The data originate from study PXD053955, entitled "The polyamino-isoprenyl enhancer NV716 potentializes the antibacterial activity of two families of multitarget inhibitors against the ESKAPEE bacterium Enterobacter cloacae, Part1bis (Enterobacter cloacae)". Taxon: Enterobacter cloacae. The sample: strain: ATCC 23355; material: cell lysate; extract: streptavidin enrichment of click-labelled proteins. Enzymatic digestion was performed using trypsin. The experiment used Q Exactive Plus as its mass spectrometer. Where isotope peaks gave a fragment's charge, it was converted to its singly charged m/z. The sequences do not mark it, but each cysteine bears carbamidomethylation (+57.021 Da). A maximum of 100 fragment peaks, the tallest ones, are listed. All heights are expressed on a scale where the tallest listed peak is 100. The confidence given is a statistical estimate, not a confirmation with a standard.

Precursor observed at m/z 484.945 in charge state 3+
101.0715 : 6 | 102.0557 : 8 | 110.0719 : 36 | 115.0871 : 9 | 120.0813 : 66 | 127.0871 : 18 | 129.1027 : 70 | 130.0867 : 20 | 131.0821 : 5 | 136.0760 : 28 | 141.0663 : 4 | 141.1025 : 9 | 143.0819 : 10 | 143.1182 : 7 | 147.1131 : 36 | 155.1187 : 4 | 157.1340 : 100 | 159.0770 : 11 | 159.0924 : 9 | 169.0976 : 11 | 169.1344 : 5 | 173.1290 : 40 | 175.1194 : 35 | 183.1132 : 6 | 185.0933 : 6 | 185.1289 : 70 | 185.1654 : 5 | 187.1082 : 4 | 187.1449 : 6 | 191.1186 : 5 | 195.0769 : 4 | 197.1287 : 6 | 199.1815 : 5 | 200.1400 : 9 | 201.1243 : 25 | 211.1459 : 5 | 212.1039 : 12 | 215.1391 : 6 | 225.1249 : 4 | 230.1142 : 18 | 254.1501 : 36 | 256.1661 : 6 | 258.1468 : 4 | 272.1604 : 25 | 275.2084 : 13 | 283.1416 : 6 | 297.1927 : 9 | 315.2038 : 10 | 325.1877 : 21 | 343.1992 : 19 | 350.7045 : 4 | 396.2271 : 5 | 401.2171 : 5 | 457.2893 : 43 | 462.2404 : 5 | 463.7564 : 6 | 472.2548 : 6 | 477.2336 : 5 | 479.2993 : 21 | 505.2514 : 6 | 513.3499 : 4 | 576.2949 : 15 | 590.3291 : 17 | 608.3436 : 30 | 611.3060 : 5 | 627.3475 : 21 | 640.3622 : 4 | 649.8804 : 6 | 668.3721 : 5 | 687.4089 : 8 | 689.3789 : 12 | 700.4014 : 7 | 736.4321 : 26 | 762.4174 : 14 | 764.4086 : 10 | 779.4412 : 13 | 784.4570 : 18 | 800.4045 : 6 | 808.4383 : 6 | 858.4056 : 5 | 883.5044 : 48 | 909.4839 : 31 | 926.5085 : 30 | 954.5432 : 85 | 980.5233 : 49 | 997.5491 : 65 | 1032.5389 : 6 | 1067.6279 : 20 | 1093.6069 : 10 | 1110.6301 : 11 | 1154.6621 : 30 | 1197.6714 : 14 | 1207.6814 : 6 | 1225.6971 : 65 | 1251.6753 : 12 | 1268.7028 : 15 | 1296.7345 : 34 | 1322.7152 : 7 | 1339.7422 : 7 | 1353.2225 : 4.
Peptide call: LAASIAFK[Carbamyl]EGFKK
Probability correct: 90%
Modifications: carbamylation on K8 | Calculated mass: 1451.8137 Da | Matched intensity: 50% | Backbone bonds with an ion: 11 of 12 | Residues the ladder does not order: G10-F11
Annotated peaks: Imm-E (102.0557), Imm-F (120.0813), y1-H2O (129.1027), y1-NH3 (130.0867), y1 (147.1131), a2 (157.1340), b2 (185.1289), AAS-H2O internal (212.1039), AAS internal (230.1142), ASI-H2O internal (254.1501), b3 (256.1661), ASI internal (272.1604), y2 (275.2084), a4 (315.2038), b4-H2O (325.1877), b4 (343.1992), y7++ (463.7564), y4 (479.2993), y5-H2O (590.3291), y5 (608.3436), y6-NH3 (762.4174), y6 (779.4412), y7-NH3 (909.4839), y7 (926.5085), y8-NH3 (980.5233), y8 (997.5491), y9-NH3 (1093.6069), y9 (1110.6301), y10 (1197.6714), y11-NH3 (1251.6753), y11 (1268.7028), y12-NH3 (1322.7152), y12 (1339.7422)